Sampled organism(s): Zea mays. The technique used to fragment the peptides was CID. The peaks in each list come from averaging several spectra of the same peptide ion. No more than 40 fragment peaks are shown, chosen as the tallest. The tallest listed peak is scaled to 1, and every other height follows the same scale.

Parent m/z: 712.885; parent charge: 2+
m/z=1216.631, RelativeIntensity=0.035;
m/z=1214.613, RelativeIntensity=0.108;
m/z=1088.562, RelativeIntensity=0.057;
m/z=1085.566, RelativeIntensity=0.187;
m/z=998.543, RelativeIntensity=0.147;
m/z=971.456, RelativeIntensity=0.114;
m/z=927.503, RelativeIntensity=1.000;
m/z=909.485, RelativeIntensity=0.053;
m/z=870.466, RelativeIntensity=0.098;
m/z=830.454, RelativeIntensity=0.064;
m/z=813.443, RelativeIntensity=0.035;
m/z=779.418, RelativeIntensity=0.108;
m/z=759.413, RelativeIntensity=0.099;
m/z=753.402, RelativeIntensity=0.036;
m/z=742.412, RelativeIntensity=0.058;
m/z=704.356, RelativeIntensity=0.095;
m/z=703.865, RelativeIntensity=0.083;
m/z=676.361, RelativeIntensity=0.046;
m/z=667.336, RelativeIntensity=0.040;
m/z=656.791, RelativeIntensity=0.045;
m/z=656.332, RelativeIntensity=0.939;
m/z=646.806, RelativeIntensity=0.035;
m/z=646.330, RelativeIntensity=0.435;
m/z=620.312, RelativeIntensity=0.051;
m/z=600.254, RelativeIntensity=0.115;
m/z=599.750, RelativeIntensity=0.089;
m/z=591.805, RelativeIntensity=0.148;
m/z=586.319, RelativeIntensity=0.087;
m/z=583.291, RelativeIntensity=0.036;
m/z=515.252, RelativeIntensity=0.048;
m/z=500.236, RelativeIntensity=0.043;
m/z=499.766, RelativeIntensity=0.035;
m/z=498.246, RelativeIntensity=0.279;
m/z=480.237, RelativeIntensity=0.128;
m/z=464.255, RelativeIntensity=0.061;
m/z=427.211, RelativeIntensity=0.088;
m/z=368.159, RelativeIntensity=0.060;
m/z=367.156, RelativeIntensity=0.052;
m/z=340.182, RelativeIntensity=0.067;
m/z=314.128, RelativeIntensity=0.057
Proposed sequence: IPESAPALPSSVEK
Match confidence: 99%
Calculated monoisotopic mass: 1423.7559 Da
Explained intensity: 75%
Order taken from the database: P9-K14
Peak annotations: y(9) 927.503, y(13)^2+ 656.332, y(6) 646.330, b(5) 498.246, y(11) 1085.566, y(10) 998.543, b(5)-H2O 480.237, y(12) 1214.613, b(8) 779.418, y(7) 759.413, precursor-NH3^2+ 704.356, b(4) 427.211, precursor-H2O^2+ 703.865, b(3) 340.182, y(8) 830.454, y(9)^2+ 464.255, internal PES 314.128, y(9)-H2O 909.485, y(10)^2+ 499.766